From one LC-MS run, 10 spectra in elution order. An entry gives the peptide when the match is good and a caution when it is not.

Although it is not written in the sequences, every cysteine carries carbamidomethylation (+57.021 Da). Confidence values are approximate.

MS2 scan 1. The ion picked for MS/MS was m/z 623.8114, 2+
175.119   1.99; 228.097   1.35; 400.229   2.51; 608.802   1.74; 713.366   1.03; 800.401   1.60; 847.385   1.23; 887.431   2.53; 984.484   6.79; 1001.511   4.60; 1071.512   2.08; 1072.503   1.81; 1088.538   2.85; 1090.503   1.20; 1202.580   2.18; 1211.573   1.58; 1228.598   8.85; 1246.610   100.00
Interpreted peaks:
y1 175.119
b3-H2O 228.097
y3 400.229
y6-NH3 713.366
y7-NH3 800.401
b9 847.385
y8-NH3 887.431
y9-NH3 984.484
y9 1001.511
y10-NH3 1071.512
b11 1072.503
y10 1088.538
p 1246.610
Leading candidate: GTSPSSSSRPQR (confidence 90%)
Monoisotopic mass: 1245.6062 Da | Precursor mass error: +1.7 ppm | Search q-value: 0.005

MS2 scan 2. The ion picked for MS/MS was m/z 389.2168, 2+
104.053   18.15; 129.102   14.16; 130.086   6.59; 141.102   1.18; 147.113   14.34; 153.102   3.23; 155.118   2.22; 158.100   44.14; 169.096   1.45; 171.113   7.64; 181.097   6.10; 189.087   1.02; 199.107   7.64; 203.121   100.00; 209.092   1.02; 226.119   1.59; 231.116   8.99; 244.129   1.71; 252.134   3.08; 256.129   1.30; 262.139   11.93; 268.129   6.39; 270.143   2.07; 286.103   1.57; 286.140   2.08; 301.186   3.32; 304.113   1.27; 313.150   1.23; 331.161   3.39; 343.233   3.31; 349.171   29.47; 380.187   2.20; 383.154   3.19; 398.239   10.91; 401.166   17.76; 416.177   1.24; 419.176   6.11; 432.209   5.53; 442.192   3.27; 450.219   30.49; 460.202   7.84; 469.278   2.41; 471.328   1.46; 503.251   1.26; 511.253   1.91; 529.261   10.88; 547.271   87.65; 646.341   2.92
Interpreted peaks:
y1-H2O 129.102
y1-NH3 130.086
y1 147.113
b3 226.119
y3 301.186
y4 398.239
Leading candidate: GPAGPPPGK (confidence 50%); alternatively PGQPPGPK (confidence 35%)
Different peptides fit this precursor.

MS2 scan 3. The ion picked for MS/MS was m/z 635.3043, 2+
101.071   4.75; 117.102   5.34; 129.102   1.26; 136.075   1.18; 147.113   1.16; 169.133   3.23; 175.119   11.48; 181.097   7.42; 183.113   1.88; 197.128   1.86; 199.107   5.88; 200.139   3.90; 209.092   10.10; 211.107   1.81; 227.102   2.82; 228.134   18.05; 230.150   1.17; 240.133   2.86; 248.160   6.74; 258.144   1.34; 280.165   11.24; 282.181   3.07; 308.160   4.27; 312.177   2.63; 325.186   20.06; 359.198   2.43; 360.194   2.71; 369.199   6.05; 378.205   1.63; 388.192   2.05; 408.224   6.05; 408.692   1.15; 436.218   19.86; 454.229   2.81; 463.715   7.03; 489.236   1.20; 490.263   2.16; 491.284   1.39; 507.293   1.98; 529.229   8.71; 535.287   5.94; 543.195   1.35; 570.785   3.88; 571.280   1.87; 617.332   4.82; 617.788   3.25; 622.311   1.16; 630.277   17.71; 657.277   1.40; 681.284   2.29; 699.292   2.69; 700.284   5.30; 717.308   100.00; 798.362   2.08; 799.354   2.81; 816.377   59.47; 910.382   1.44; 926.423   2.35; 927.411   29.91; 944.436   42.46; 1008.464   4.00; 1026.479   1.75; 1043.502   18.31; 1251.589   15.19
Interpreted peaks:
imm(Q) 101.071
internal-PV-CO 169.133
y1 175.119
internal-PV 197.128
a2 199.107
internal-VQ-CO 200.139
b2-H2O 209.092
b2 227.102
internal-VQ 228.134
b3-H2O 308.160
y2 312.177
internal-PVQ 325.186
y3 369.199
y7++ 408.692
b4-H2O 436.218
b4 454.229
y8-H2O++ 463.715
y4 529.229
b5-H2O 535.287
y10++ 570.785
y5 630.277
y6-H2O 699.292
y6-NH3 700.284
y6 717.308
y7-H2O 798.362
y7-NH3 799.354
y7 816.377
y8-H2O 926.423
y8-NH3 927.411
y8 944.436
y9-NH3 1026.479
y9 1043.502
Leading candidate: EPVQVSTCGHR (confidence 99%)
Monoisotopic mass: 1268.5932 Da | Precursor mass error: +0.7 ppm | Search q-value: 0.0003

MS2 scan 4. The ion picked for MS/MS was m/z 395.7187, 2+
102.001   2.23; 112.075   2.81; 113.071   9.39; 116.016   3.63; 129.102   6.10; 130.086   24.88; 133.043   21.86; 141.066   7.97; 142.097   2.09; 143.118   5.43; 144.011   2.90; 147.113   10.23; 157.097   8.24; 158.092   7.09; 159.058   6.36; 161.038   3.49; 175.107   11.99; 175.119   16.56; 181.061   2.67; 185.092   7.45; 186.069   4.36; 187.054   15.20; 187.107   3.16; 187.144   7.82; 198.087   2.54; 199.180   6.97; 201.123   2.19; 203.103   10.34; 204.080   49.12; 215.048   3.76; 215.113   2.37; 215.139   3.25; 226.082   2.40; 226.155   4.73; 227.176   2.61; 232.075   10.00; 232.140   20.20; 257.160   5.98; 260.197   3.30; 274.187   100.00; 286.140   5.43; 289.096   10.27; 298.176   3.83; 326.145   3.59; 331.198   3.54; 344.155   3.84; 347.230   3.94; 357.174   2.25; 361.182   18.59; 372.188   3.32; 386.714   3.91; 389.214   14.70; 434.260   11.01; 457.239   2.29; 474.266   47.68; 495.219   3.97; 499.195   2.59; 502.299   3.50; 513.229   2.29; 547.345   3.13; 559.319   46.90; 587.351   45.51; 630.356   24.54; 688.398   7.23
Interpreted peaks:
y1-H2O 129.102
y1-NH3 130.086
y1 147.113
b2-H2O 226.082
y2 260.197
y3 347.230
b3 357.174
p-H2O++ 386.714
y4 434.260
b5-H2O 513.229
y5 547.345
Leading candidate: QDLSSIK (confidence 85%)
Monoisotopic mass: 789.4232 Da | Precursor mass error: -0.5 ppm | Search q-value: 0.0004

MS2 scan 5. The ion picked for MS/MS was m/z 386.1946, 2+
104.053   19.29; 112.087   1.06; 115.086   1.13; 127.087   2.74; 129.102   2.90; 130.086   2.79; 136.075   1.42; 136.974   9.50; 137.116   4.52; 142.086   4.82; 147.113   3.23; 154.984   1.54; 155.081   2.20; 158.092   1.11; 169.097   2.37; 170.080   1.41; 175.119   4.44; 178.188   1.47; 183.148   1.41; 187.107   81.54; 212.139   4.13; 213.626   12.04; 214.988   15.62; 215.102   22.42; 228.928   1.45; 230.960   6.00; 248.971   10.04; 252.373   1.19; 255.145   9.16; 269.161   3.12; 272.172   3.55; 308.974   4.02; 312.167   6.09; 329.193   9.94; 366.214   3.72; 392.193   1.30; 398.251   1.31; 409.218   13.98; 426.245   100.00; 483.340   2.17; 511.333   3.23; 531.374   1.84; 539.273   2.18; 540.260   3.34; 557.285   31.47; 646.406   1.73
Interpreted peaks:
imm(M) 104.053
imm(R-NH3) 112.087
internal-PG-CO 127.087
internal-PG 155.081
y1-NH3 158.092
y1 175.119
a2 187.107
y4++ 213.626
b2 215.102
y2-NH3 255.145
y2 272.172
y3-NH3 312.167
y3 329.193
y4-NH3 409.218
y4 426.245
y5-NH3 540.260
y5 557.285
Leading candidate: DVMPGPR (confidence 99%)
Monoisotopic mass: 770.3745 Da | Precursor mass error: +0.2 ppm | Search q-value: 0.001

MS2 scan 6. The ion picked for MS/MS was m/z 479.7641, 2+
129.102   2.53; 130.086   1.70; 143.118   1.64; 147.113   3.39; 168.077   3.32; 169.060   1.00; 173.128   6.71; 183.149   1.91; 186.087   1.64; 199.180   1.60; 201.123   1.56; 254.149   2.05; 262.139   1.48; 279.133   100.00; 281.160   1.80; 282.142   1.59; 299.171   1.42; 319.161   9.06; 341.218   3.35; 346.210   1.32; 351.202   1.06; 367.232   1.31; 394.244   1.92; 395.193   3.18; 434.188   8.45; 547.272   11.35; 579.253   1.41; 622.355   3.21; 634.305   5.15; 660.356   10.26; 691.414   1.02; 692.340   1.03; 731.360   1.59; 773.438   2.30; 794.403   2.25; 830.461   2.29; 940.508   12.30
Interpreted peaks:
y1-H2O 129.102
y1-NH3 130.086
y1 147.113
b2-H2O 168.077
b2-NH3 169.060
b2 186.087
y2 262.139
b3-H2O 281.160
b3-NH3 282.142
b3 299.171
y3 319.161
b4-H2O 394.244
y4 434.188
y5 547.272
b6-H2O 622.355
y6 660.356
y7 773.438
b8-H2O 794.403
y8 830.461
Leading candidate: QGILLDGDK (confidence 99%)
Monoisotopic mass: 957.5131 Da | Precursor mass error: +0.6 ppm | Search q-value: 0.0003

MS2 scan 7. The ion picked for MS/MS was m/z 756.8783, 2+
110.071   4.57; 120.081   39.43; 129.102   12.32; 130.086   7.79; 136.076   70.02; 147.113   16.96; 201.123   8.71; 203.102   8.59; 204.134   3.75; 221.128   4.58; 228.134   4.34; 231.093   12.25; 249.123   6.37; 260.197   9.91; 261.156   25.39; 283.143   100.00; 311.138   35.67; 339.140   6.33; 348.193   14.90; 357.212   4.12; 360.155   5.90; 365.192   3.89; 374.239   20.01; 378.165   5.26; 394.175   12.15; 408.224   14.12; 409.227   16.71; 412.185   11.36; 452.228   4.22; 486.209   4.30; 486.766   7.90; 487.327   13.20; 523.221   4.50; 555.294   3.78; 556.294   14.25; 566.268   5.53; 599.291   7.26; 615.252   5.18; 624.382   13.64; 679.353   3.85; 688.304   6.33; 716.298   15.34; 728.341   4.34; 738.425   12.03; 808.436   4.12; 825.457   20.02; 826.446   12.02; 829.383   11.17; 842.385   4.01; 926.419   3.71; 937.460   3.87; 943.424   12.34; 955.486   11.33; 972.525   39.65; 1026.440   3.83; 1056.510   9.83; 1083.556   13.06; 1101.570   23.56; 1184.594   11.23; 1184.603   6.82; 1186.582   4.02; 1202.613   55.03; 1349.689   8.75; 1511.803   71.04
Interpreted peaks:
imm(H) 110.071
imm(F) 120.081
y1-H2O 129.102
y1-NH3 130.086
imm(Y) 136.076
y1 147.113
internal-FT-CO 221.128
internal-IN 228.134
internal-FT 249.123
y2 260.197
a2 283.143
b2 311.138
internal-SNH 339.140
y3-NH3 357.212
internal-FTE-H2O 360.155
internal-NHI 365.192
y3 374.239
internal-FTE 378.165
b3-H2O 394.175
b3 412.185
internal-SNHI 452.228
internal-FSNH 486.209
y8++ 486.766
y4 487.327
b4-H2O 523.221
y5 624.382
b5 688.304
y6 738.425
y7-NH3 808.436
y7 825.457
y8 972.525
b8 1026.440
y9-H2O 1083.556
y9 1101.570
y10-H2O 1184.603
y10 1202.613
y11 1349.689
Leading candidate: YFTEFSNHINLK (confidence 99%)
Monoisotopic mass: 1511.7409 Da | Precursor mass error: +0.8 ppm | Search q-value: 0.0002

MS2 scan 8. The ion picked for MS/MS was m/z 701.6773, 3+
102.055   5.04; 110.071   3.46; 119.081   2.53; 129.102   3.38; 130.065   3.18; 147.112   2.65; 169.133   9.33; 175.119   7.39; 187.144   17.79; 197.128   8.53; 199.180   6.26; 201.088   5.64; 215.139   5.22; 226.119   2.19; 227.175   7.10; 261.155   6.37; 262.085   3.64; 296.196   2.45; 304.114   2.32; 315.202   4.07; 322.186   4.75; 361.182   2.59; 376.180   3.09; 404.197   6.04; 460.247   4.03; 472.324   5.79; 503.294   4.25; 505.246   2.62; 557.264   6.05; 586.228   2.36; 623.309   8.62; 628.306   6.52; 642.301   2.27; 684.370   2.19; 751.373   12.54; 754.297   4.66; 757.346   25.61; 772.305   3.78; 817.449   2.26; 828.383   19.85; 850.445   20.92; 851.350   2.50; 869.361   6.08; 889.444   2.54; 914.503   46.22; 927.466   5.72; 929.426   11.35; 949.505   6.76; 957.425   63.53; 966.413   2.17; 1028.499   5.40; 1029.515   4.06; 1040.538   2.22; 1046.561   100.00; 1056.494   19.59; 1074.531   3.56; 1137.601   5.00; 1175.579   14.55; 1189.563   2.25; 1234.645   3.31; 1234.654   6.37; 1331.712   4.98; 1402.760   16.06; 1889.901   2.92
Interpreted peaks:
a1 102.055
imm(H) 110.071
y1-H2O 129.102
y1 147.112
y3 404.197
y4 505.246
b5 586.228
y5 642.301
b6-H2O 754.297
b6 772.305
b7-H2O 851.350
b7 869.361
y8 927.466
b8 966.413
y9 1040.538
y10 1137.601
y11 1234.654
y12 1331.712
Leading candidate: EMTHSWPPPLTAIHTPCK (confidence 90%)
Monoisotopic mass: 2102.0078 Da | Precursor mass error: +1.1 ppm | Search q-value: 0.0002
Likely interfering peptide: REAAEAEAEVPVVQYVGER/3 at m/z 701.35, with y1 175.119, y3 361.182, y4 460.247, b5 557.264, y5 623.309, b6 628.306, y6 751.373, b7 757.346, b8 828.383, y7 850.445, y8 949.505, b9 957.425, y9 1046.561, b10 1056.494

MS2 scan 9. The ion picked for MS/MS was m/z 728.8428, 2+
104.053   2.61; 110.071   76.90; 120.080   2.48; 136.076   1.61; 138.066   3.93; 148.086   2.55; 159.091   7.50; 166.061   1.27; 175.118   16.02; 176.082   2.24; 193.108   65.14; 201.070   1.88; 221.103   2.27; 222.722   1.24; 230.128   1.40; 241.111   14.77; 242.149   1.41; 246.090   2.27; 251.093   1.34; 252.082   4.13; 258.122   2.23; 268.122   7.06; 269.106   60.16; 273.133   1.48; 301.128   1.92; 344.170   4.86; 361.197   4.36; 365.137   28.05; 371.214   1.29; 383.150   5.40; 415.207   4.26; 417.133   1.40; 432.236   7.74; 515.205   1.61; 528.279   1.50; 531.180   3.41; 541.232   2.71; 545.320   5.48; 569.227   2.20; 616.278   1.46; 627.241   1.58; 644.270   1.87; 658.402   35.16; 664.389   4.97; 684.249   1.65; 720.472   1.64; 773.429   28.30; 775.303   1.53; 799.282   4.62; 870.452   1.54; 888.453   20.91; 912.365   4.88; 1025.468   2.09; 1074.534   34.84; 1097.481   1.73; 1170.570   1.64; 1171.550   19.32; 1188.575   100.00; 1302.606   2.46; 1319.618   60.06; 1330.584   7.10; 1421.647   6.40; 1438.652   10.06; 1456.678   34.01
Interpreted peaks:
imm(M) 104.053
imm(H) 110.071
imm(W) 159.091
y1 175.118
internal-AW-CO 230.128
a2 241.111
internal-MN 246.090
b2-H2O 251.093
internal-AW 258.122
b2 269.106
internal-NW-CO 273.133
internal-NW 301.128
y2-NH3 344.170
y2 361.197
b3-H2O 365.137
b3 383.150
y3-NH3 415.207
y3 432.236
internal-NWDD 531.180
a4 541.232
y4 545.320
b4 569.227
y5 658.402
b5 684.249
y6 773.429
b6 799.282
y7-H2O 870.452
y7 888.453
b7 912.365
y8 1074.534
y9-H2O 1170.570
y9-NH3 1171.550
y9 1188.575
y10 1319.618
p 1456.678
Leading candidate: HMNWDDLLAWR (confidence 99%)
Monoisotopic mass: 1455.6718 Da | Precursor mass error: -0.5 ppm | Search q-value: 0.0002

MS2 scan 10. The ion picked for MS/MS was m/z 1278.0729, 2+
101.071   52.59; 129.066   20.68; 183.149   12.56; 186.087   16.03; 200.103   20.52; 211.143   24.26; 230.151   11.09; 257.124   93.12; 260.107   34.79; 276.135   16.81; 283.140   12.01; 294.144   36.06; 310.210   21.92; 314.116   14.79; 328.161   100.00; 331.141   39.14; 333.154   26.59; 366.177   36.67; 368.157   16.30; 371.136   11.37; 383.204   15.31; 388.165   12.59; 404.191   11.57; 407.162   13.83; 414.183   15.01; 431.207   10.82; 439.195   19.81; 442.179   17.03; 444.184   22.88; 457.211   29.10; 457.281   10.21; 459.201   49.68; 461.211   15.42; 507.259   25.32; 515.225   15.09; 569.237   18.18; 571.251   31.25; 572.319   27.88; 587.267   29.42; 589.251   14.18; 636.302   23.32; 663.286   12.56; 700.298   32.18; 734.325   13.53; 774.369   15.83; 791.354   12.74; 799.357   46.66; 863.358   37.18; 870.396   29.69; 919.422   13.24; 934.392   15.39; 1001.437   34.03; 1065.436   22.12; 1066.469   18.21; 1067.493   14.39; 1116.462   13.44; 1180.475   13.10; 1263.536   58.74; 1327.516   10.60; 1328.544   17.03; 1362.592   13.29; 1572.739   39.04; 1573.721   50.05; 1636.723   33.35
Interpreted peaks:
a2 101.071
b2 129.066
internal-PL-CO 183.149
internal-GQ 186.087
internal-AQ 200.103
internal-PL 211.143
y2-CH4SO 230.151
b3 257.124
internal-MQ 260.107
y2-H2O 276.135
internal-GQP 283.140
y2 294.144
internal-PLV 310.210
b4 328.161
internal-QAM 331.141
internal-QFG 333.154
a5 431.207
b5-NH3 442.179
y3 457.211
internal-PLVF 457.281
b5 459.201
internal-QFGQ 461.211
y4 571.251
b6 587.267
y5-CH4SO 636.302
y5 700.298
b7 734.325
b8 791.354
y6-CH4SO 799.357
y6 863.358
y7-CH4SO 870.396
b9 919.422
y7 934.392
y8-CH4SO 1001.437
y8 1065.436
y9-CH4SO 1116.462
y9 1180.475
y10-CH4SO 1263.536
y10 1327.516
y11-CH4SO 1362.592
y13-CH4SO 1572.739
y13 1636.723
Leading candidate: GAQAMQFGQPLVFDMAYENYM[Oxidation]K (confidence 99%)
Monoisotopic mass: 2554.1331 Da | Precursor mass error: -0.7 ppm | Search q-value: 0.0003

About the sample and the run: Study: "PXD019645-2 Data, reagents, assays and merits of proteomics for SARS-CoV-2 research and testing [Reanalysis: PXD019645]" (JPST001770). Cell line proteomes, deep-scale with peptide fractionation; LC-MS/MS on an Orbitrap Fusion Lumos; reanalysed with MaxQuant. Digest: trypsin. The instrument was Orbitrap Fusion Lumos.